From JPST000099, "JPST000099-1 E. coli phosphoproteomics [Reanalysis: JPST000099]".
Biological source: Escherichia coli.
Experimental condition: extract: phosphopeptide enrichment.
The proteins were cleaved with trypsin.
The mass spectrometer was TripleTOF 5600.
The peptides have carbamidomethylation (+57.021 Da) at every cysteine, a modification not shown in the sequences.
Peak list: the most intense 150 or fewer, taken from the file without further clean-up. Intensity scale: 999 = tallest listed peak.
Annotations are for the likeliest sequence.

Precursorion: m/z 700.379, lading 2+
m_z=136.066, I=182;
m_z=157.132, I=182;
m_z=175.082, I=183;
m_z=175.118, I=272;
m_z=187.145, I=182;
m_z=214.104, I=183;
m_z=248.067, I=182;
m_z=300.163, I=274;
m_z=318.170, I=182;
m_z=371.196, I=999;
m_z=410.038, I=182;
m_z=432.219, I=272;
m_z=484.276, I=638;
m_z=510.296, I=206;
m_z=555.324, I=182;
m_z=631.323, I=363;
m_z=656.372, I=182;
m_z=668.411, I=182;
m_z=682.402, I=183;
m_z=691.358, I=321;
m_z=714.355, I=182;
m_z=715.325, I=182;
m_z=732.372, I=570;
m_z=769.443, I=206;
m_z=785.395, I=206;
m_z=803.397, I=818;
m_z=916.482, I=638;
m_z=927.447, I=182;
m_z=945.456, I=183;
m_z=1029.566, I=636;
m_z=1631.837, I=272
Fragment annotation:
371.20,b4
432.22,y4
484.28,b5
714.36,y7-H2O
769.44,b8
785.40,y8-H2O
803.40,y8
916.48,y9
1029.57,y10
Leading candidate: ADIAIIATAQNGNK [0.90]
Calculated mass: 1398.7467 Da; Explained intensity: 48%; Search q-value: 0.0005; Protein match: Uncharacterized lipoprotein YajG (yajG, P0ADA5); Residues: 127-140; Organism: Escherichia coli; Precursor neutral mass: 1398.743 Da; Residues whose order the peaks leave open: A1-A4, A7-T8, A9-Q10, N11-K14